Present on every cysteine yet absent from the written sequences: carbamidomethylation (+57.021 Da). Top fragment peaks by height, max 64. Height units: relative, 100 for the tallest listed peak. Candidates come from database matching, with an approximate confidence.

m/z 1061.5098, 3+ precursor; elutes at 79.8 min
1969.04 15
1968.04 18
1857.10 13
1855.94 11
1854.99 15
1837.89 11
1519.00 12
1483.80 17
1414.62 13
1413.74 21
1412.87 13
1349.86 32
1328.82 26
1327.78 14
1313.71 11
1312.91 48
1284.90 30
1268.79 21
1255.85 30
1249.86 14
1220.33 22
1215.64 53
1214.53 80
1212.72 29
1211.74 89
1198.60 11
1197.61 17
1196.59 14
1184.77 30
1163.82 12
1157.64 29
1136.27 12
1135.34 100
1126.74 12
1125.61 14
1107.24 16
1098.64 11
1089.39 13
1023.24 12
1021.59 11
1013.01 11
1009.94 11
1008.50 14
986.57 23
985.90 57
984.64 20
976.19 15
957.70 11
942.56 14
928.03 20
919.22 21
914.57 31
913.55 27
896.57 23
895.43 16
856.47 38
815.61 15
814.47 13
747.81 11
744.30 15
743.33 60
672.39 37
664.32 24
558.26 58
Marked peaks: y5 = 558.26, y13(2+) = 664.32, y6 = 672.39, y7 = 743.33, y7+i = 744.30, b8 = 814.47, y8 = 856.47, b9-H2O = 895.43, b9-NH3 = 896.57, b9 = 913.55, b19-H2O(2+) = 919.22, b19(2+) = 928.03, a10 = 942.56, y19(2+) = 957.70, b20(2+) = 984.64, y20(2+) = 985.90, b21(2+) = 1013.01, b11 = 1098.64, y23(2+) = 1135.34, y11 = 1157.64, b24(2+) = 1163.82, y24(2+) = 1184.77, y12-H2O = 1196.59, y12-NH3 = 1197.61, y12-NH3+i = 1198.60, b12 = 1211.74, b12+i = 1212.72, y12 = 1214.53, y12+i = 1215.64, b25(2+) = 1220.33, b26(2+) = 1255.85, b13 = 1268.79, y26(2+) = 1284.90, b27(2+) = 1312.91, y13 = 1327.78, y15 = 1483.80, b19 = 1854.99, b19+i = 1855.94, b20 = 1968.04, b20+i = 1969.04
Proposed peptide: VNATVEAEVGQIGGEEDGVIGN[+0.9840]GEIANPENAK via the M+1 peak - very likely
Elemental formula: C132H213N37O54
Matched intensity: 76%
Bonds covered: 14 of 31
Protein match: Fructose-bisphosphate aldolase (fba, Q602D6)
Taxon: Mesomycoplasma hyopneumoniae

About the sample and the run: Species in the dataset: Mesomycoplasma hyopneumoniae 232 and Mycoplasma feriruminatoris. Conditions of this sample: strain: 232; material: cells; medium: Hayflick medium without glucose with 0.5% sodium pyruvate; time: 48 h growth. Digestion was done with trypsin. MS/MS on LTQ Orbitrap Velos, fragmentation by CID. Low-resolution MS/MS; allow 0.5 m/z on fragment masses.